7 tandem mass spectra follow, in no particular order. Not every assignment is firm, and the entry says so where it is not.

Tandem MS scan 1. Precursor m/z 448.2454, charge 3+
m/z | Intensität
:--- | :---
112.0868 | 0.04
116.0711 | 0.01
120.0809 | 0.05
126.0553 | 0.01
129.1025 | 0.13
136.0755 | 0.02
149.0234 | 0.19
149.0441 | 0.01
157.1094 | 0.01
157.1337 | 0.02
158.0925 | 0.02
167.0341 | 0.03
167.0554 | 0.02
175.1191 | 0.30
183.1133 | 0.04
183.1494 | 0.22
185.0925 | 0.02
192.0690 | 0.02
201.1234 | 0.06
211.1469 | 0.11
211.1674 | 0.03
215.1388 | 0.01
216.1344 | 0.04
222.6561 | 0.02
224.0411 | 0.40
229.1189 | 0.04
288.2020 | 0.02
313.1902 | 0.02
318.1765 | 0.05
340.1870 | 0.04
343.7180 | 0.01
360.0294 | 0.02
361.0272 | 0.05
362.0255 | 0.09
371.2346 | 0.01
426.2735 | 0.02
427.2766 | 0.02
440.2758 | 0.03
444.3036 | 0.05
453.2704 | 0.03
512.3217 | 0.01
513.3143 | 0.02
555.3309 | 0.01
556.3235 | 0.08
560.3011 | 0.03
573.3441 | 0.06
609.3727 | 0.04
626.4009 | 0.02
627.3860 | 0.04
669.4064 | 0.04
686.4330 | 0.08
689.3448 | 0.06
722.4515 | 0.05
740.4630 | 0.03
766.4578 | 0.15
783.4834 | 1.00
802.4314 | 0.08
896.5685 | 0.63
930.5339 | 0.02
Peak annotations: y1 +R = 175.1191, y2 +E[Methyl] = 318.1765, y4 +LE = 560.3011, y5 +E = 689.3448, y6 +L = 802.4314, y7 +K = 930.5339, b2 +ID = 229.1189, y1-H2O = 157.1094, y1-NH3 = 158.0925, a2 = 201.1234, immonium R-NH3 = 112.0868
Interpretation: IDPSKLELEE[Methyl]R
Posterior probability: 0.40

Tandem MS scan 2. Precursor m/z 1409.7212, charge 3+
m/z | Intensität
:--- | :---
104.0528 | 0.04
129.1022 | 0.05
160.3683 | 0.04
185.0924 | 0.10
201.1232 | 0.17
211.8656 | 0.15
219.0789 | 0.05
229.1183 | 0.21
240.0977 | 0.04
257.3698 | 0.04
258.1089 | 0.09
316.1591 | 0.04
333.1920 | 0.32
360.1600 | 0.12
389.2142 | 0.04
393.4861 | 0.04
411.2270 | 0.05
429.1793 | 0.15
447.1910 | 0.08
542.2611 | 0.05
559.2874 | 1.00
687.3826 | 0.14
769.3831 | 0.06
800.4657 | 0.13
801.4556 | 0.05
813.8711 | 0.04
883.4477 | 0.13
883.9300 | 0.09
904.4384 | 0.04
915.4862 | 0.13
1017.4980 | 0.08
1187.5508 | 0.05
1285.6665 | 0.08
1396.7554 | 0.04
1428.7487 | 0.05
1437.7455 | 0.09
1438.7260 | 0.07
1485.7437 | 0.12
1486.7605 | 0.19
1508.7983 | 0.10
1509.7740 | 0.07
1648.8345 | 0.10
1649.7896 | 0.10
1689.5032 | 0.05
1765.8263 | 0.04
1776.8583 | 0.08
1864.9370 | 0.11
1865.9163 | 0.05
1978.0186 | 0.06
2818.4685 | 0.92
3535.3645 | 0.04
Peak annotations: y2 +WK = 333.1920, y4 +PE = 559.2874, y5 +K = 687.3826, y6 +L = 800.4657, y7 +D = 915.4862, y10 +EQI = 1285.6665, y11 +E[Methyl] = 1428.7487, y12 +G = 1485.7437, y13 +Y = 1648.8345, y14 +Q = 1776.8583, b2 +DI = 229.1183, b3 +M = 360.1600, b4 +S = 447.1910, b9 = 1017.4980, b13 = 1437.7455, b14 +A = 1508.7983, b16 2+ +QE = 883.4477, b17 +V = 1864.9370, b18 +L = 1978.0186, y1-H2O = 129.1022, b4-H2O = 429.1793, b5-H2O = 542.2611, a2 = 201.1232, int MS = 219.0789, int QE-H2O = 240.0977, int QE = 258.1089, immonium M = 104.0528
Interpretation: DIMSLTENLVAHIAQEVLGTTTIQYGE[Methyl]EQIDLKPEWK
Posterior probability: 0.75
Other contenders: DIMSLTENLVAHIAQEVLGTTTIQYGEE[Methyl]QIDLKPEWK (prob. 0.10)
Positional isomers that this scan does not fully resolve.

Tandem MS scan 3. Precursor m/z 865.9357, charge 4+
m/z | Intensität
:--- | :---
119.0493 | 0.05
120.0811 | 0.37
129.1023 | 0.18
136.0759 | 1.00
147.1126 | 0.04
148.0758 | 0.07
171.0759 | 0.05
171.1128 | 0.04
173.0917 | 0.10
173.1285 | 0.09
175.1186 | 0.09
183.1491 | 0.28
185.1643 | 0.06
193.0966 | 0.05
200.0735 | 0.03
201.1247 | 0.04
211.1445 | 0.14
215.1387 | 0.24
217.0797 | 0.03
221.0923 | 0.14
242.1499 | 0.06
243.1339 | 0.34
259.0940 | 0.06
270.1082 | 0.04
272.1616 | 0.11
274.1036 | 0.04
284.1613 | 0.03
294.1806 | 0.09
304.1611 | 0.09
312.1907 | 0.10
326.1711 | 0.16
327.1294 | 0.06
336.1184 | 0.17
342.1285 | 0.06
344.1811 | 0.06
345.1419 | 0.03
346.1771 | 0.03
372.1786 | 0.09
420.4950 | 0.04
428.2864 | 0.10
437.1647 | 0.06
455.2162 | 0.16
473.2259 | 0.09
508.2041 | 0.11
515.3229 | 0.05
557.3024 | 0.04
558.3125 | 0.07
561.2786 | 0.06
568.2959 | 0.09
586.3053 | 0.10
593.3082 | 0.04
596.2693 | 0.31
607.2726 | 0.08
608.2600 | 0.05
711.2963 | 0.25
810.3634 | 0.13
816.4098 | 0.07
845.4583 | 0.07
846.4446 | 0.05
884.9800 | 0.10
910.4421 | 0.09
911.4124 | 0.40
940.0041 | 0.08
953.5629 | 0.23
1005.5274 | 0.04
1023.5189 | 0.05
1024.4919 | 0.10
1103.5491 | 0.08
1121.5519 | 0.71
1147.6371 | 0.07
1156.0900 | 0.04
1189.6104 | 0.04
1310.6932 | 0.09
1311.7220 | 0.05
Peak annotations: y1 +R = 175.1186, y2 +E = 304.1611, y4 +YE = 596.2693, y5 +N[Deamidated] = 711.2963, y6 +V = 810.3634, y7 +T = 911.4124, y8 +L = 1024.4919, y9 +P = 1121.5519, y9 2+ = 561.2786, b2 +YG = 221.0923, b3 +D = 336.1184, b4 +T = 437.1647, b5 +A = 508.2041, b6 +V = 607.2726, b20 2+ = 1023.5189, y9-H2O = 1103.5491, a2 = 193.0966, int AV = 171.1128, int TA = 173.0917, int LS-CO = 173.1285, int PL-CO = 183.1491, int LS = 201.1247, int PL = 211.1445, int LT = 215.1387, int EE = 259.0940, int TAV = 272.1616, int GDT = 274.1036, int PLT-H2O = 294.1806, int PLT = 312.1907, int PLD = 326.1711, int GDTA = 345.1419, immonium F = 120.0811, immonium Y = 136.0759
Interpretation: YGDTAVLSTATASKEPKPLDFFPLTVN[Deamidated]YEER
Posterior probability: 0.90

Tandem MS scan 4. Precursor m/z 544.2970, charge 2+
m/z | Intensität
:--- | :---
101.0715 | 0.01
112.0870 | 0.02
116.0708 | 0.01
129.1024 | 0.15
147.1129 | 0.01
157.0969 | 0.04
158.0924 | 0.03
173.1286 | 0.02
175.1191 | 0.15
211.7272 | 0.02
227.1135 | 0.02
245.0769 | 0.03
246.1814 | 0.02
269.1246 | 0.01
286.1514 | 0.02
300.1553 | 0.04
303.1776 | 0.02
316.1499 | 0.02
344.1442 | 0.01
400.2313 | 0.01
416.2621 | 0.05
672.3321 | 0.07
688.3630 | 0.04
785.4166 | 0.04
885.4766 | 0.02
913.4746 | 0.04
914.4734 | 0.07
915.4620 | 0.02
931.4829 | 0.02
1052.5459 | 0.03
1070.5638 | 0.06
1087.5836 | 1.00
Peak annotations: y1 +R = 175.1191, y2 +Q = 303.1776, y3 +I = 416.2621, y5 +E[Methyl]E = 688.3630, b2 +GV = 157.0969, b4 +SR = 400.2313, b6 +E[Methyl]E = 672.3321, b7 +I = 785.4166, b8 +Q = 913.4746, y1-NH3 = 158.0924, y2-NH3 = 286.1514, y7-NH3 = 914.4734, a2 = 129.1024, a8 = 885.4766, parent = 1087.5836, immonium Q = 101.0715, immonium R-NH3 = 112.0870
Interpretation: GVSRE[Methyl]EIQR
Posterior probability: 0.45
Other contenders: GVSREE[Methyl]IQR (prob. 0.45)
Positional isomers that this scan does not fully resolve.

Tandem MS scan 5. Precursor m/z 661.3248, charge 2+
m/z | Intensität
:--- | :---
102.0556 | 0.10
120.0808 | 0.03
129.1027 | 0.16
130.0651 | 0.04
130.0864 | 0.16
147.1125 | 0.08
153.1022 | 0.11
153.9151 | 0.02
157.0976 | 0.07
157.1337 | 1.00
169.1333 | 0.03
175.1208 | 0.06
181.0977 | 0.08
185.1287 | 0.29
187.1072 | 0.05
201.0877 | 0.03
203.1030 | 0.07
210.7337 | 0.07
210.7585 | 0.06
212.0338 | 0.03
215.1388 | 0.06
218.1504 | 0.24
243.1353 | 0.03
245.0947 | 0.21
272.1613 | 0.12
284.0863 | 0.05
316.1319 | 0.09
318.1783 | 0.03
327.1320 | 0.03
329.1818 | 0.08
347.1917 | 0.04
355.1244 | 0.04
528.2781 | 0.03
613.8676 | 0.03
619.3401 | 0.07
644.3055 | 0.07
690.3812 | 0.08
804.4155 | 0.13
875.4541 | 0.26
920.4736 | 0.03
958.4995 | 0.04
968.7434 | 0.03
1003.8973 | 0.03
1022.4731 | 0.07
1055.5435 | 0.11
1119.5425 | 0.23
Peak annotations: y1 +R = 175.1208, y2 +E[Methyl] = 318.1783, y5 +STI = 619.3401, y6 +A = 690.3812, y7 +N = 804.4155, y8 +A = 875.4541, y9 +M[Oxidation] = 1022.4731, y10 +P = 1119.5425, b2 +TT = 203.1030, y9-CH4SO = 958.4995, y10-CH4SO = 1055.5435, a3 = 272.1613, int PM[Oxidation]A = 316.1319
Interpretation: TTPM[Oxidation]ANASTIE[Methyl]R
Posterior probability: 0.85

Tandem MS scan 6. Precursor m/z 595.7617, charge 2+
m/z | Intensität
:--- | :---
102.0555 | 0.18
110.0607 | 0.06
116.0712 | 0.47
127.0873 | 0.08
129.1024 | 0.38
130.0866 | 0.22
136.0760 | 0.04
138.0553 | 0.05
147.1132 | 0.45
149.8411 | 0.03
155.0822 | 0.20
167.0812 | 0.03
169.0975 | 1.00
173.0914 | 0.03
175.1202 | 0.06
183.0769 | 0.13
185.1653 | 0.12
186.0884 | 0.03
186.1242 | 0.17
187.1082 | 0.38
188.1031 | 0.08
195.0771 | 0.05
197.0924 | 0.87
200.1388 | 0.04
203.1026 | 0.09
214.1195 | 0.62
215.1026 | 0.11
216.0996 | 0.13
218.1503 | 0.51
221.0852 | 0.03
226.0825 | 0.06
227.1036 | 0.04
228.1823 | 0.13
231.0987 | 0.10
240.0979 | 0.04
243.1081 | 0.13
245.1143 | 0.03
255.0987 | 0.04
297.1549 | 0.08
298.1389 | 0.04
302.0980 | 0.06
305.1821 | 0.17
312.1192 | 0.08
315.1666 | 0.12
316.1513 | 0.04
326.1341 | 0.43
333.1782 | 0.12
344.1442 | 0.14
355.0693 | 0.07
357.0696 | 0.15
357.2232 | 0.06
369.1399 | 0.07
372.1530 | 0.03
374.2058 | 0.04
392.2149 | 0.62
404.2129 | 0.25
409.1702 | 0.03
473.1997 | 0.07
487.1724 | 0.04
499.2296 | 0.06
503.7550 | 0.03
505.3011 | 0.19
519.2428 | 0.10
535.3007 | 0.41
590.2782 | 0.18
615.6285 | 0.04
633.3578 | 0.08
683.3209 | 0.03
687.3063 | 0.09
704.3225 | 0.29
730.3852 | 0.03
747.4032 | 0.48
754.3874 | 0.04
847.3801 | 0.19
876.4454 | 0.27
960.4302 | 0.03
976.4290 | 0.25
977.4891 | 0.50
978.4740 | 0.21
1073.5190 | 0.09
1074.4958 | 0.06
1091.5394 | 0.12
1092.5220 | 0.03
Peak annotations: y1 +K = 147.1132, y2 +A = 218.1503, y3 +D = 333.1782, y4 +A = 404.2129, y5 +D = 519.2428, y6 +A = 590.2782, y7 +N = 704.3225, y8 +E[Methyl] = 847.3801, y9 +E = 976.4290, b2 +E[Methyl]A = 215.1026, b3 +E = 344.1442, y1-H2O = 129.1024, y1-NH3 = 130.0866, y2-H2O = 200.1388, y3-H2O = 315.1666, b2-H2O = 197.0924, b3-H2O = 326.1341, a1 = 116.0712, a2 = 187.1082, a3 = 316.1513, int DAD = 302.0980, int NADA = 372.1530, immonium E = 102.0555
Interpretation: E[Methyl]AEE[Methyl]NADADAK
Posterior probability: 0.90

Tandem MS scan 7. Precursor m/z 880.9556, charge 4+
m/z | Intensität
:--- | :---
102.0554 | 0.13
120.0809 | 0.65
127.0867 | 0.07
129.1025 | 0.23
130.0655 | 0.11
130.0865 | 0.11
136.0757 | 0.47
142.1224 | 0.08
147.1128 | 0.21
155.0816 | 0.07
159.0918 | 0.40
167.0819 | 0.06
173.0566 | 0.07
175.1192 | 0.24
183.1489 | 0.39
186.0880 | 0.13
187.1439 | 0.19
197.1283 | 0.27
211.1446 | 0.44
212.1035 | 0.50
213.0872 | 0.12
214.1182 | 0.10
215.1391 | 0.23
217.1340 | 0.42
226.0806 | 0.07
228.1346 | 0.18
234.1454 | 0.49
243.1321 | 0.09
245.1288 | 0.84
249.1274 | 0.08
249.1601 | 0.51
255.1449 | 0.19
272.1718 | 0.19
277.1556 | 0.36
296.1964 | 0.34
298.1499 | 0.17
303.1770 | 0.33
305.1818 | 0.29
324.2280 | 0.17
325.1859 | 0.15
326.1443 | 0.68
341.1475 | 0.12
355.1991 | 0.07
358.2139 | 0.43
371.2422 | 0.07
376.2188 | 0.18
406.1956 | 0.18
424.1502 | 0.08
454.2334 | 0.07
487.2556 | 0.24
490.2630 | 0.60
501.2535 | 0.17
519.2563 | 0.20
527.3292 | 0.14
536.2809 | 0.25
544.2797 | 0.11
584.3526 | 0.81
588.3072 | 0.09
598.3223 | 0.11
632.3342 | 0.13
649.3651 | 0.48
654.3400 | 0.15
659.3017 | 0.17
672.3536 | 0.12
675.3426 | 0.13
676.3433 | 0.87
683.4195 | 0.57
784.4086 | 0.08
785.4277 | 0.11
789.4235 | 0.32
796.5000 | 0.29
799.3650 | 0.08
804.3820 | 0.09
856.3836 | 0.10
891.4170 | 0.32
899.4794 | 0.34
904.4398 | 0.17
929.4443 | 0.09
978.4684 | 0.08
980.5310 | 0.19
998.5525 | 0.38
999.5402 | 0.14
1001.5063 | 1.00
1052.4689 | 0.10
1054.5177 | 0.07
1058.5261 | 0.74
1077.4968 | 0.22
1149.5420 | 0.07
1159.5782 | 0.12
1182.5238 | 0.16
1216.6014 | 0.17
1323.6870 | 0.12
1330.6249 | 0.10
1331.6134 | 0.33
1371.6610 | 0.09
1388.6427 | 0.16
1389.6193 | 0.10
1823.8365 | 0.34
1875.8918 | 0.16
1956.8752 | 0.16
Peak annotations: y1 +K = 147.1128, y2 +S = 234.1454, y3 +A = 305.1818, y4 +A = 376.2188, y5 +N = 490.2630, y6 +W = 676.3433, y7 +I = 789.4235, y8 +D = 904.4398, y9 +P = 1001.5063, y9 2+ = 501.2535, y10 +G = 1058.5261, y11 +T = 1159.5782, y12 +G = 1216.6014, y13 +D = 1331.6134, y14 +G = 1388.6427, b2 +IT = 215.1391, b7 = 672.3536, b8 +L = 785.4277, b9 +N = 899.4794, b10 +V = 998.5525, b13 +PNN = 1323.6870, y1-H2O = 129.1025, y1-NH3 = 130.0865, y4-H2O = 358.2139, y18-NH3 2+ = 929.4443, b2-H2O = 197.1283, b3-H2O = 296.1964, b7-H2O = 654.3400, b10-H2O = 980.5310, a2 = 187.1439, int GP-CO = 127.0867, int GP = 155.0816, int N[Deamidated]G = 173.0566, int PI-CO = 183.1489, int NA = 186.0880, int PI = 211.1446, int PN = 212.1035, int PD = 213.0872, int NV = 214.1182, int PF-CO = 217.1340, int LN = 228.1346, int IE = 243.1321, int PF = 245.1288, int PII = 324.2280, int NPI = 325.1859, int PNN = 326.1443, int PFIE = 487.2556, int PNNPI = 536.2809, int PFIEG = 544.2797, int PNNPII = 649.3651, int PFIEGD = 659.3017, immonium E = 102.0554, immonium F = 120.0809, immonium W = 159.0918
Interpretation: ITVSN[Deamidated]GVLNVPNNPIIPFIEGDGTGPDIWNAASK
Posterior probability: 0.95

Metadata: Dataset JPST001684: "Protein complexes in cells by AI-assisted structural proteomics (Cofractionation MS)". Sample origin: Bacillus subtilis subsp. subtilis str. 168. The study maps protein–protein interactions in Bacillus subtilis by combining in-cell crosslinking MS, co-fractionation MS and AlphaFold-Multimer structure prediction. In this co-fractionation dataset, lysates of cells crosslinked in vivo with DSSO and of untreated cells (three replicates each) were separated by size exclusion chromatography and fractions analysed by label-free LC-MS/MS to compare co-elution profiles. The peptides result from digestion with trypsin. Spectra from Q Exactive.